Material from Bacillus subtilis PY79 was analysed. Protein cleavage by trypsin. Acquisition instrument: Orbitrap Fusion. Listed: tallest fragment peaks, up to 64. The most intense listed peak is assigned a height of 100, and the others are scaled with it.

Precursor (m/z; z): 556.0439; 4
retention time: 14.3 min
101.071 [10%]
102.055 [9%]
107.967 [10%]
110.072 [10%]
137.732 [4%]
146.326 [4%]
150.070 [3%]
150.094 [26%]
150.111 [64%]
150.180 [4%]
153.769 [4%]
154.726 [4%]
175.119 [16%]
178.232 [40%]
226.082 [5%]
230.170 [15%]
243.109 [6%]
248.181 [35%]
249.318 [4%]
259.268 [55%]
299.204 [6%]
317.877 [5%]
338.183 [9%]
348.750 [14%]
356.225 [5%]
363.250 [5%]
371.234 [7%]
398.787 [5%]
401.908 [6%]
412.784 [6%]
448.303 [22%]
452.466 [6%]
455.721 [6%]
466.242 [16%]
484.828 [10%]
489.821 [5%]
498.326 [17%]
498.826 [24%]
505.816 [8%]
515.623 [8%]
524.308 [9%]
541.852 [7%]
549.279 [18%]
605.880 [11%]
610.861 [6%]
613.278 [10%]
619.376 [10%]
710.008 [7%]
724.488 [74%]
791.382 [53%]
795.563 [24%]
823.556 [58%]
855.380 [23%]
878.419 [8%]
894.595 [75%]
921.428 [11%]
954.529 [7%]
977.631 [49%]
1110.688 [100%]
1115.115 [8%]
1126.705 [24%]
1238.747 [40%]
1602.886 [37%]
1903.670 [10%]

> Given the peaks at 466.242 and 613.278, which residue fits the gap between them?
Gap 147.036: methionine (M) with oxidation, residue mass 147.035.

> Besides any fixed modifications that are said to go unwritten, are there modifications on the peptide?
Yes, modified as follows: a TMT 6/10/11-plex tag on the N-terminus, a TMT 6/10/11-plex tag on K1 and oxidation on M12.

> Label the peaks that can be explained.
y1 175.119 | y2 338.183 | y3 466.242 | y4 613.278 | y7 855.380 | b2 724.488 | b3 823.556 | b4 894.595 | b5(2+) 498.326 | b7(2+) 619.376 | y4-64 549.279 | y7-64 791.382 | b5-18 977.631 | b7-17(2+) 610.861 | a3 795.563 | int. GGQ 243.109 | immonium Q 101.071 | immonium E 102.055 | immonium H 110.072 | whole tag 230.170

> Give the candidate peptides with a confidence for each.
{"[+229.1629]-K[+229.1629]HVATNQEGGQM[+15.9949]QYR": 0.99}

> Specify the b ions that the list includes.
b2, b3, b4, b5 and b7.

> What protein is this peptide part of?
Catalase X (katX, P94377), residues 393 to 407.